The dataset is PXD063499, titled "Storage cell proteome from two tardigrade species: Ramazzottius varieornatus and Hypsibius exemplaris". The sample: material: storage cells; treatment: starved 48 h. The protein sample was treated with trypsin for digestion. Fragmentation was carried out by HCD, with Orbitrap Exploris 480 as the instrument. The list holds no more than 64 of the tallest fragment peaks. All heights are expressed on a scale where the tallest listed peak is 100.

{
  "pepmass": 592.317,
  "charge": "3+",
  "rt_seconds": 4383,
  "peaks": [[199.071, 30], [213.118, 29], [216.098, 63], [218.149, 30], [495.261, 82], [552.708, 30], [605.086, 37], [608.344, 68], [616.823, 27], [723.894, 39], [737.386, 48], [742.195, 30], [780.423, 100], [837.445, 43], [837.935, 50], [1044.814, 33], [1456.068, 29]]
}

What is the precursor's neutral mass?
The neutral mass is 1773.929 Da, from (m/z − 1.00728) × 3.

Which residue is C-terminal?
That is lysine (K).

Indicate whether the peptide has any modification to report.
The answer is no.

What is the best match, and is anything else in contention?
TNLDRPVELELYNAK
Assignment confidence: secure, 99%

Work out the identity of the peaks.
199.07: b2-NH3 | 216.10: b2 | 218.15: y2 | 495.26: y4 | 608.34: y5 | 723.89: y12^2 | 737.39: y6 | 780.42: y13^2 | 837.45: y14^2

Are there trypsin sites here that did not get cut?
No missed sites.

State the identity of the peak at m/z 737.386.
At m/z 737.386 the ion is y6, which denotes the last 6 residues (ELYNAK), charge 1+.

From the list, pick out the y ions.
y2, y4, y5, y6, y12, y13 and y14.

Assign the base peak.
That's y13^2 at m/z 780.423, in other words the last 13 residues (LDRPVELELYNAK), charge 2+.